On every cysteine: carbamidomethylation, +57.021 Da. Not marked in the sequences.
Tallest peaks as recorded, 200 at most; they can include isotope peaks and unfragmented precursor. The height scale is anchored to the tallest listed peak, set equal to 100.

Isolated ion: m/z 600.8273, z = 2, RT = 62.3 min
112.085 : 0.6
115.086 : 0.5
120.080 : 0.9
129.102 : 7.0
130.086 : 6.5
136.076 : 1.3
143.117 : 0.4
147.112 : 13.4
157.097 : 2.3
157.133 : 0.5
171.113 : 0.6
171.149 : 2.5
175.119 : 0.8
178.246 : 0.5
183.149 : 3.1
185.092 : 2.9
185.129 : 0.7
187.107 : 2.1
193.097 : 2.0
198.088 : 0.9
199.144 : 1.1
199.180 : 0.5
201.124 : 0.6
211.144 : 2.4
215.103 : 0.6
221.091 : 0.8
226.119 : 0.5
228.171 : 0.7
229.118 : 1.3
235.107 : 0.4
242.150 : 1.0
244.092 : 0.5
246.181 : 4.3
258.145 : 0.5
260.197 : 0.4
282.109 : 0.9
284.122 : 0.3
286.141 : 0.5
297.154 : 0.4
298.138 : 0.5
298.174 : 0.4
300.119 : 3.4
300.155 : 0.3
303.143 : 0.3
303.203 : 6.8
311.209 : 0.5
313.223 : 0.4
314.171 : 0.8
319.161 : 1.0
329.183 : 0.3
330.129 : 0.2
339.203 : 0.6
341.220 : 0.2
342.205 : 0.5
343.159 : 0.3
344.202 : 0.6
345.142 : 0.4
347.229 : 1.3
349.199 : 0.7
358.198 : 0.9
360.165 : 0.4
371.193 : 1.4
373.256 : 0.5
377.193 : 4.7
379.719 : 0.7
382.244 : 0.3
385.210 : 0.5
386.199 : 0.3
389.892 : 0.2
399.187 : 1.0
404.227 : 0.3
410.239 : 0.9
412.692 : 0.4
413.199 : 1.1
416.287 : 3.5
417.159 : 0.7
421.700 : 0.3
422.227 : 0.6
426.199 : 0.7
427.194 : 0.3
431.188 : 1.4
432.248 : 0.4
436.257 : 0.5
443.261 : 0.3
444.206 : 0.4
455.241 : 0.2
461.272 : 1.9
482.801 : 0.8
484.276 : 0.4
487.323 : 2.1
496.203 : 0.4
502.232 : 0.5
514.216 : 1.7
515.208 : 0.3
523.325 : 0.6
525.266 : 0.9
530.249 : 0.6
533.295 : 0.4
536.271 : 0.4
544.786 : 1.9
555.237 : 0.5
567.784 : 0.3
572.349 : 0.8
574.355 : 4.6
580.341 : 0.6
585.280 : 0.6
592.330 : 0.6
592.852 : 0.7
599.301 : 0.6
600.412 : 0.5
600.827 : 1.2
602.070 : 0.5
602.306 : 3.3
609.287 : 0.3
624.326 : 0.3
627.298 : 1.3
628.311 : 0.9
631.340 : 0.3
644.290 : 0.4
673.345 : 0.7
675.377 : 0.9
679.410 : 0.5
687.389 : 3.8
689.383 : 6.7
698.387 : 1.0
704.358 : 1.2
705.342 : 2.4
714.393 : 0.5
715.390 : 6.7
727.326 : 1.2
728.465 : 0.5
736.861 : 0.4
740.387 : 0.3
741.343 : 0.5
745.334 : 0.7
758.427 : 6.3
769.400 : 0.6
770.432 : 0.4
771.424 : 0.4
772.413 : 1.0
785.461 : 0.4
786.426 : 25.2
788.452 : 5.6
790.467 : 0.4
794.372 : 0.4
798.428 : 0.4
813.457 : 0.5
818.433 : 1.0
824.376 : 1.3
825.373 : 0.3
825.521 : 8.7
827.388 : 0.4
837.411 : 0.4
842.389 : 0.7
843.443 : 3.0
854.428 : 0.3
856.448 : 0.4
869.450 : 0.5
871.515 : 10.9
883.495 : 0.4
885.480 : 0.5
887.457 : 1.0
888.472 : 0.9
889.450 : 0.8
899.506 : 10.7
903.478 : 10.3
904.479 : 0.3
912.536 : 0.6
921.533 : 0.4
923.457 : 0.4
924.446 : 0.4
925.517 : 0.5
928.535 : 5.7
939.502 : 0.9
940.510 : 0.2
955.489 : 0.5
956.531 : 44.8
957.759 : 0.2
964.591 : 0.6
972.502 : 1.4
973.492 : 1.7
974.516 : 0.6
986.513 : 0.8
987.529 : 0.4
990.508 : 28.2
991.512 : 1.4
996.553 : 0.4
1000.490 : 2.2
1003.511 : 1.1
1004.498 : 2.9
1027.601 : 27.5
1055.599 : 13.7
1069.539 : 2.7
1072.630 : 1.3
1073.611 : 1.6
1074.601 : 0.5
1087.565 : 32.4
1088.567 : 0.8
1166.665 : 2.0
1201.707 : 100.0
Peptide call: LPSDVDLNTVK
Estimated confidence: almost certain
Could also be: none
Molecular formula: C52H89N13O19; Monoisotopic mass: 1199.6398 Da; Intensity explained: 28%; Bonds covered: 10 of 10; Protein: SHSP domain-containing protein (g.19462, A0A1B6F6S9); Protein positions: 95-105; Order not shown by the fragments: none
Labelled peaks:
y1-H2O: 129.10
y1-NH3: 130.09
y1: 147.11
a2: 183.15
b2: 211.14
y2-H2O: 228.17
y2: 246.18
int PSD-H2O: 282.11
b3: 298.17
int PSD: 300.12
int LNT: 329.18
int DVD: 330.13
int DLN: 343.16
y3: 347.23
a4: 385.21
int PSDV: 399.19
b4: 413.20
int SDVD: 417.16
y4-H2O: 443.26
int DLNT: 444.21
y4: 461.27
int PSDVD: 514.22
y5: 574.36
a6: 599.30
precursor++: 600.83
b6-H2O: 609.29
b6: 627.30
y6: 689.38
b7: 740.39
y7-H2O: 770.43
y7-NH3: 771.42
y7: 788.45
b8: 854.43
y8: 903.48
y8 13C: 904.48
y9-H2O: 972.50
y9-NH3: 973.49
y9: 990.51
y9 13C: 991.51
y10: 1087.57
y10 13C: 1088.57
Further peaks fit a co-eluting peptide: GYRPGAIALGVK [z=2] - b2 221.09, y3 303.20, b3 377.19, y4 416.29, y5 487.32, y6 600.41, b6 602.31, b7 715.39, y8 728.47, b8 786.43, y9 825.52, b9 899.51, b10 956.53, b11 1055.60

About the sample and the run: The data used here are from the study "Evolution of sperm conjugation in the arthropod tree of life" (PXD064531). Experimental condition: organism: Cuerna striata; material: spermatostyles (pooled from several males); extract: SDS-PAGE gel slice, in-gel tryptic digest; fraction: gel slice 3. Proteins were subjected to digestion with trypsin. Spectrometer: Orbitrap Fusion Lumos.